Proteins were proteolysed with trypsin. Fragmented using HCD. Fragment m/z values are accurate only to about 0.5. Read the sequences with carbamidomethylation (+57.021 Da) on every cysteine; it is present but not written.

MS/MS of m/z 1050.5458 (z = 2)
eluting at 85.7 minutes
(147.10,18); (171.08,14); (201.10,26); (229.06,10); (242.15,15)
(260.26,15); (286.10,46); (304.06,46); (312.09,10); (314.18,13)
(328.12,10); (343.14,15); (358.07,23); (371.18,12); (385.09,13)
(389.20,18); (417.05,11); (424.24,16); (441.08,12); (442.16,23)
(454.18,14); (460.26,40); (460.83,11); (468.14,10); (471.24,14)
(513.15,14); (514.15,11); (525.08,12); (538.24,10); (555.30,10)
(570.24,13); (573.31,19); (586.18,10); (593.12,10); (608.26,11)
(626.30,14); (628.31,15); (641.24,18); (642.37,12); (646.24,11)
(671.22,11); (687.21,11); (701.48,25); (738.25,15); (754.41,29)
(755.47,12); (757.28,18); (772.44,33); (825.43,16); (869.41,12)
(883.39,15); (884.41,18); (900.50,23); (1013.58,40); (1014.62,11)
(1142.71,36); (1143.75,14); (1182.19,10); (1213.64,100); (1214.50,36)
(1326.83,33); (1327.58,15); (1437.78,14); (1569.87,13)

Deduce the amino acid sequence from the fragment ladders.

The precursor ion at m/z 1050.5458 carries charge 2+, so its neutral mass is 2099.077 Da.

Beginning at water plus a proton (19.018), read the y ions from the C-terminus:
y1 147.10: +128.08 = K/Q
y2 260.26: +113.16 = L/I
y3 389.20: +128.94 = E
y4 460.26: +71.06 = A
y5 573.31: +113.05 = L/I
y6 701.48: +128.17 = K/Q
y7 772.44: +70.96 = A
y8 900.50: +128.06 = K/Q
y9 1013.58: +113.08 = L/I
y10 1142.71: +129.13 = E
y11 1213.64: +70.93 = A
y12 1326.83: +113.19 = L/I
y14 1569.87: +243.04 = a gap that fits D + K/Q, or E + N, or G + W, or R + S (order open)
The last y ion falls 530.21 short of MH+, which corresponds to an unread stretch

Starting from a proton (1.007), the b series reads from the N-terminus:
b 304.06: +303.05 = a gap that fits F + R, or M(+15.99) + R (order open)
b 417.05: +112.99 = L/I
b 646.24: +229.19 = a gap that fits D + N, or K/Q + T (order open)

Across the two ladders, b 417.05 to the complement of y 1569.87: 114.17 = N
Across the two ladders, b 646.24 to the complement of y 1569.87: 115.02 = D
Across the two ladders, b 646.24 to the complement of y 1326.83: 128.02 = K/Q

Result: (303.05 Da)LND(K/Q)LAEL(K/Q)A(K/Q)LAEL(K/Q), incomplete where a mass is shown. Any L could be I.

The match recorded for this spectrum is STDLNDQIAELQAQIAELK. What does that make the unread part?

STD weighs 303.107, for the gap of 303.05.
Whole peptide: calculated 2099.075 Da, measured 2099.077.

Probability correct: 0.99
Ion assignments: y1 147.10, b2-H2O 171.08, y2-H2O 242.15, y2 260.26, b3-H2O 286.10, b3 304.06, y3-H2O 371.18, y3 389.20, b4 417.05, y4 460.26, b5-H2O 513.15, y5-H2O 555.30, y5 573.31, b6-H2O 628.31, b6 646.24, y6 701.48, y7-H2O 754.41, y7-H2O M+1 755.47, b7-NH3 757.28, y7 772.44, b8-H2O 869.41, y8-NH3 883.39, y8 900.50, y9 1013.58, y9 M+1 1014.62, y10 1142.71, y10 M+1 1143.75, y11 1213.64, y11 M+1 1214.50, y12 1326.83, y13-NH3 1437.78, y14 1569.87